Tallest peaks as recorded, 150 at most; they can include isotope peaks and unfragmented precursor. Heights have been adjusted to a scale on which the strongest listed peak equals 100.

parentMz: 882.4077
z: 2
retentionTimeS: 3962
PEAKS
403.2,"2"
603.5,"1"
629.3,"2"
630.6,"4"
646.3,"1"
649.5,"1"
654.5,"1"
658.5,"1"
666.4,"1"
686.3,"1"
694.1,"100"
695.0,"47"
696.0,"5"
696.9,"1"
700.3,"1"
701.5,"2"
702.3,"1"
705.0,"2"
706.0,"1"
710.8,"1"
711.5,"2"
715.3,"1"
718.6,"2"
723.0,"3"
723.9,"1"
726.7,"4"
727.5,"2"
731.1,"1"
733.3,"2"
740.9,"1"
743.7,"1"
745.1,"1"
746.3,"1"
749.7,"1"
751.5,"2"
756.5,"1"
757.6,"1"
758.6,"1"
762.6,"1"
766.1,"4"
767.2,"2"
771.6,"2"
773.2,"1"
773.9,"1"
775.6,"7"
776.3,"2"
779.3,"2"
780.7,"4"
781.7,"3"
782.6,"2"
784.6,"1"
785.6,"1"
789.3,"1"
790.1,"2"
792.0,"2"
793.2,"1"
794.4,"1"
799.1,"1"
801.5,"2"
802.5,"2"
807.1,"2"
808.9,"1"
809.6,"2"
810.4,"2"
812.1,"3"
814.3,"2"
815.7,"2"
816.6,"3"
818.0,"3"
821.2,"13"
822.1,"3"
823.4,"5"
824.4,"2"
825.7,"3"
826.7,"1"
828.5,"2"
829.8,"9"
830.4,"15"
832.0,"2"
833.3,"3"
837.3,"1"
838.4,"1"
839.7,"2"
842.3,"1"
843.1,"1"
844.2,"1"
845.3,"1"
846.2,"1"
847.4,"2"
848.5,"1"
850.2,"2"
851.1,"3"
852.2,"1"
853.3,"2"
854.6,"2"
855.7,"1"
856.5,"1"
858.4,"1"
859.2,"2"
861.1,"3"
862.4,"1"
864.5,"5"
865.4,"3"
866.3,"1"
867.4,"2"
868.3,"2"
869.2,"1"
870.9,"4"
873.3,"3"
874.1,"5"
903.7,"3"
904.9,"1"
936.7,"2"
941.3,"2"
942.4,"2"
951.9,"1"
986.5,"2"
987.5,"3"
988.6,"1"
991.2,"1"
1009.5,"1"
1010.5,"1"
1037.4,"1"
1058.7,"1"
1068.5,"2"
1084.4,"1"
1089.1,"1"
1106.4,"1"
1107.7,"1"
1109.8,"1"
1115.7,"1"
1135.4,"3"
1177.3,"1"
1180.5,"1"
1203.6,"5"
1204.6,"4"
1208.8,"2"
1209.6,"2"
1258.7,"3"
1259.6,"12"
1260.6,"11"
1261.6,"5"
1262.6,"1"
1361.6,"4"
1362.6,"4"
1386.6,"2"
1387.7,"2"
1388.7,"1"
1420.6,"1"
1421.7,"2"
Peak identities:
821.2 b15-H2O++
1260.6 y12+
829.8 b15++
1261.6 y12+ iso1
1203.6 y11+
823.4 y8+
1361.6 b12+
1135.4 b10+
824.4 y8+ iso1
727.5 a7+
941.3 b8+
629.3 y6+
Proposed peptide: TLEC(cam)GPPWGHPEPTVS
Confidence: 0.99
Close rivals: none close
Calculated monoisotopic mass: 1762.7985 Da | Explained intensity: 13% | Bond coverage: 6 of 15 | Taxon: Homo sapiens | Measured neutral mass: 1762.801 Da | Order taken from the database: T1-C4, P6-W8, G9-H10, P11-E12, P13-V15

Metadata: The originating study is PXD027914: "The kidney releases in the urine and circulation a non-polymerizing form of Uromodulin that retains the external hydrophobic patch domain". The specimen is from Homo sapiens. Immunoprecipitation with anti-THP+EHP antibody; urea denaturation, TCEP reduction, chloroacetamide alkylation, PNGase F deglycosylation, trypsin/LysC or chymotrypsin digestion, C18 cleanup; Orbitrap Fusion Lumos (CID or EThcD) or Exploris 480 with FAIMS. Sample conditions: method: Orbitrap Fusion Lumos, chymotrypsin digest, CID. The proteins underwent chymotrypsin digestion. Precursors were fragmented using CID. Low-resolution MS/MS; allow 0.5 m/z on fragment masses.